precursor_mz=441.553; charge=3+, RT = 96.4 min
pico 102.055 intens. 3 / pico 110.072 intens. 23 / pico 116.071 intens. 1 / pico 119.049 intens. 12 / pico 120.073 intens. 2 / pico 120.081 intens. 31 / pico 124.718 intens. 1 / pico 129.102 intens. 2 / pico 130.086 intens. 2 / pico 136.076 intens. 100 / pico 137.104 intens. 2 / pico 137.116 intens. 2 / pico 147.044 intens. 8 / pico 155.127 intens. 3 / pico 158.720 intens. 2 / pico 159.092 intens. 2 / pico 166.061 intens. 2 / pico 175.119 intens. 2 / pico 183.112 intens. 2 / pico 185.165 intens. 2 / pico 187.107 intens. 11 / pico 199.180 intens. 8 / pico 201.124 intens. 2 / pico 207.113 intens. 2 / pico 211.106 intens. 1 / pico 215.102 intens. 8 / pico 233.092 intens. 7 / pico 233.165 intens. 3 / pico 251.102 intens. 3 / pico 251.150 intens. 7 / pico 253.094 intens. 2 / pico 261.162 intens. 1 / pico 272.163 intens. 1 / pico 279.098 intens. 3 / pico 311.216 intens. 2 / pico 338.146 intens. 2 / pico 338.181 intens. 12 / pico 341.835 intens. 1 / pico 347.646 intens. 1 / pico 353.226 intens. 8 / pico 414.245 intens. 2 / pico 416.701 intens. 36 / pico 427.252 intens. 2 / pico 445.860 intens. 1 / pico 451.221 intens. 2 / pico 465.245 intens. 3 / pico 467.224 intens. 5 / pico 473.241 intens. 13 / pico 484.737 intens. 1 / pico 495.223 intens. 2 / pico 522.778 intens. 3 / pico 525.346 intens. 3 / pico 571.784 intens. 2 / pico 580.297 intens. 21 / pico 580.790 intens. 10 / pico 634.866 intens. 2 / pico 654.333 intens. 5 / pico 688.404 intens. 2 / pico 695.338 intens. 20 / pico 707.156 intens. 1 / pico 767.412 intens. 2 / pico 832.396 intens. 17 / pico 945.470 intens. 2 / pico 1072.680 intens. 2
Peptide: YDVLHDIEYR
ID confidence: almost certain
Runners-up: n/a
Modifications: none
Calculated monoisotopic mass: 1321.6303 Da
Backbone bonds with an ion: 8 of 9
From protein: START domain-containing protein 10 (STARD10, Q9Y365)
Residues: 83-92
Species: Homo sapiens
Precursor neutral mass: 1321.637 Da
Order taken from the database: D6-I7
Peaks accounted for: 136.076 -> imm Y; 416.701 -> y6^2; 110.072 -> imm H; 580.297 -> y9^2; 695.338 -> y5; 832.396 -> y6; 473.241 -> y7^2; 338.181 -> y2; 187.107 -> int. DV-CO; 215.102 -> int. DV; 251.150 -> int. LH; 467.224 -> y3; 251.102 -> a2; 522.778 -> y8^2; 279.098 -> b2; 102.055 -> imm E; 465.245 -> int. DVLH; 253.094 -> int. HD; 175.119 -> y1; 945.470 -> y7; 495.223 -> int. HDIE; 571.784 -> y9-NH3^2

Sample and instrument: The biological material was derived from Homo sapiens. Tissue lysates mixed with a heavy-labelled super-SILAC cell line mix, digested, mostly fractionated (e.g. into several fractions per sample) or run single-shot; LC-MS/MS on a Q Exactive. Fragmentation was done with HCD.